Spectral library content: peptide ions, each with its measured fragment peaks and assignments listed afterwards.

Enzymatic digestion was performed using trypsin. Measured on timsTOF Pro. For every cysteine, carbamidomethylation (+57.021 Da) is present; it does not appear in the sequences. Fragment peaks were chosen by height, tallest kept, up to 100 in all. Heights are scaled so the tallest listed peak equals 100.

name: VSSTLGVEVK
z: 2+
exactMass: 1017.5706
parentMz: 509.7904
mass_to_charge: [223.126, 238.093, 240.099, 241.098, 246.176, 249.159, 256.174, 257.140, 260.619, 264.127, 267.144, 272.158, 282.141, 284.155, 286.138, 295.174, 302.168, 327.150, 327.179, 330.165, 332.194, 335.169, 339.166, 339.206, 340.167, 351.160, 353.166, 357.210, 371.228, 375.222, 383.197, 385.210, 388.252, 390.272, 398.151, 399.223, 413.241, 420.181, 422.286, 428.214, 428.264, 430.262, 432.209, 438.250, 442.258, 453.175, 455.740, 456.206, 458.262, 465.145, 466.273, 470.299, 474.289, 481.196, 481.285, 482.257, 486.252, 500.269, 514.222, 527.283, 530.209, 531.312, 534.278, 553.271, 559.307, 559.357, 563.222, 563.282, 570.296, 587.293, 587.346, 598.389, 600.338, 601.333, 604.377, 611.409, 628.342, 644.395, 656.320, 658.333, 659.377, 674.339, 676.340, 689.332, 690.400, 692.391, 710.411, 727.437, 736.407, 740.256, 745.445, 768.419, 773.403, 779.433, 803.388, 814.476, 822.441, 832.476, 902.501, 919.505]
ab: [8, 7, 9, 15, 13, 8, 8, 8, 9, 8, 10, 8, 12, 8, 7, 8, 7, 9, 7, 11, 10, 10, 8, 13, 12, 9, 10, 32, 14, 21, 11, 9, 12, 8, 9, 58, 8, 14, 9, 35, 9, 10, 7, 10, 20, 13, 15, 8, 27, 8, 7, 14, 19, 11, 7, 28, 11, 9, 8, 13, 11, 100, 10, 11, 8, 8, 13, 10, 9, 11, 7, 9, 7, 11, 8, 8, 12, 94, 32, 8, 7, 25, 8, 21, 7, 8, 8, 12, 7, 7, 42, 13, 10, 23, 9, 11, 9, 51, 7, 85]
assignment: [null, null, null, null, "y2", null, null, null, null, null, null, "int. TLG", null, null, "int. GVE", null, "int. STL", null, null, null, null, null, null, null, null, null, null, "y3-H2O", "int. TLGV", "y3", null, "int. GVEV", null, null, null, "int. LGVE", null, null, null, null, null, null, null, null, null, null, null, null, null, null, null, null, "y4", null, null, null, null, null, null, "b6-H2O", null, "y5", null, null, null, null, null, null, null, null, null, null, null, null, null, null, null, "y6", null, null, null, null, null, null, null, null, null, "y7-H2O", null, null, "y7", null, "b8", null, null, null, null, "y8", null, "y9"]
Estimated confidence: 0.99